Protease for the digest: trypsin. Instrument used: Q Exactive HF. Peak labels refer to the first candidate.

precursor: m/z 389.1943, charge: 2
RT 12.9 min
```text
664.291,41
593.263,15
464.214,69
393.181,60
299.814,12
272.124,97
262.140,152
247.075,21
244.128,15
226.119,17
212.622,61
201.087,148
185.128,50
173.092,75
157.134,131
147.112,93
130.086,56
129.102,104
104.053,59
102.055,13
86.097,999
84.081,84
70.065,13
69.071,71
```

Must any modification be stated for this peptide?
No reportable modification.

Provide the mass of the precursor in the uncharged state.
A neutral mass of 776.374 Da follows from (m/z − 1.00728) × 2.

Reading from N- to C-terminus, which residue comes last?
K, lysine.

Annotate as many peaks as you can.
84.081 imm K-17, 86.097 imm L/I, 102.055 imm E, 104.053 imm M, 129.102 y1-18, 130.086 y1-17, 147.112 y1, 157.134 a2, 173.092 int AE-28, 185.128 b2, 201.087 int AE, 244.128 y2-18, 247.075 int MD, 262.140 y2, 272.124 int AEA, 393.181 y3, 464.214 y4, 593.263 y5, 664.291 y6

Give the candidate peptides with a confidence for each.
- IAEAMDK | very high, 99%